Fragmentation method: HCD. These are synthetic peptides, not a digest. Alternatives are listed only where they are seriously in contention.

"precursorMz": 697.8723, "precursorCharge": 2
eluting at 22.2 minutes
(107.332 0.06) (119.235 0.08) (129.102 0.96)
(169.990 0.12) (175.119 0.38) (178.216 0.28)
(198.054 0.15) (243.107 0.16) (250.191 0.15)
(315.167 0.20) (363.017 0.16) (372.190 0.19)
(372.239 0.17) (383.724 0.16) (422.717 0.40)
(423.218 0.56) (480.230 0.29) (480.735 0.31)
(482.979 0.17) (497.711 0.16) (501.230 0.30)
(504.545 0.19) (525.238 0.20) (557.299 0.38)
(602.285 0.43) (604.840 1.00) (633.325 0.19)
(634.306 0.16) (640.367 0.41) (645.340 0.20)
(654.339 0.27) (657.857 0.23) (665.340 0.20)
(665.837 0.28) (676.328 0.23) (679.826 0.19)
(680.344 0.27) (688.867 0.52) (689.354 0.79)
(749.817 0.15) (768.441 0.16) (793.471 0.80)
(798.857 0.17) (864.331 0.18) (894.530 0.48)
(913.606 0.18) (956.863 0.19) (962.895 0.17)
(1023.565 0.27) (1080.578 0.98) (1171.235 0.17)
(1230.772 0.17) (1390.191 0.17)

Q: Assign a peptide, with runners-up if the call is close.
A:
1. DAKGETPISIAHR [0.99]

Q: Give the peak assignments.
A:
175.12 → y1
315.17 → b3
372.19 → b4
501.23 → b5
602.29 → b6
604.84 → y11(2+)
640.37 → y12(2+)
688.87 → prec-18(2+)
689.35 → prec-17(2+)
793.47 → y7
894.53 → y8
1023.57 → y9
1080.58 → y10

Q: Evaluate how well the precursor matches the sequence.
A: By calculation the m/z is 697.8730, which means an error of -1.0 ppm.